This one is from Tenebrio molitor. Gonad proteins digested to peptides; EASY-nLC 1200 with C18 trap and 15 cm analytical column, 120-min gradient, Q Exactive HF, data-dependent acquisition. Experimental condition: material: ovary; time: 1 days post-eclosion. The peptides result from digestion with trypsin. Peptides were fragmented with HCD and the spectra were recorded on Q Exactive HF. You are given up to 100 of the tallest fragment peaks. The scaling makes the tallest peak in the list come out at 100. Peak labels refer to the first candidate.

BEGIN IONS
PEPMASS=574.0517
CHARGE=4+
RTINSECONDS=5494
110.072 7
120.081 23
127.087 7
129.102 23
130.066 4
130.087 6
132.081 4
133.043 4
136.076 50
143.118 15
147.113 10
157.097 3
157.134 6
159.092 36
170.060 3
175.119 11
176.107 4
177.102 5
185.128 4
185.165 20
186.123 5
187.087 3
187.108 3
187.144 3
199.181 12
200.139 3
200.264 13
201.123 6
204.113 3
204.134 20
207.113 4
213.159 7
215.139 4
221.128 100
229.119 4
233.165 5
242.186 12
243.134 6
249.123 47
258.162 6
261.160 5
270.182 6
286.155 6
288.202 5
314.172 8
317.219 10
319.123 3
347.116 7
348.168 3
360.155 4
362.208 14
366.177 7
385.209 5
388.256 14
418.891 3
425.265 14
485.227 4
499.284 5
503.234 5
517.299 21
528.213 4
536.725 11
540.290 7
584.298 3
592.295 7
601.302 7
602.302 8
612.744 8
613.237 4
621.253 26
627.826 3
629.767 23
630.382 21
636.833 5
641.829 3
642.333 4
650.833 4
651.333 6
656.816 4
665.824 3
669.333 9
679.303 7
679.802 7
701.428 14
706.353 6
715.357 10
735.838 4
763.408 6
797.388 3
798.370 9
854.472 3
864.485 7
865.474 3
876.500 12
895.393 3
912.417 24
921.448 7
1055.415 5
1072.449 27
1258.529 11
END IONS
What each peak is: 110.07 imm H, 129.10 y1-H2O+, 130.09 y1-NH3+, 136.08 imm Y, 147.11 y1+, 186.12 y2-H2O+, 187.11 y2-NH3+, 201.12 a2+, 204.13 y2+, 229.12 b2+, 270.18 internal LGV, 314.17 internal ALE, 317.22 y3+, 348.17 b3-H2O+, 366.18 b3+, 385.21 b7-H2O++, 388.26 y4+, 485.23 b4-H2O+, 499.28 y5-H2O+, 503.23 b4+, 517.30 y5+, 584.30 b5-H2O+, 592.30 b11-H2O++, 601.30 b11++, 602.30 b5+, 630.38 y6+, 641.83 b12-H2O++, 642.33 b12-H2O++ isotope, 650.83 b12++, 706.35 b13-H2O++, 715.36 b13++, 864.49 y8+
Best hit: EVHHVGKDELGVEYALEAIGK
Certainty: 0.99
Next best: none
PTMs: none | Molecular formula: C102H161N27O33 | Precursor mass error: +1.2 ppm | Intensity explained: 30% | Bond coverage: 13 of 20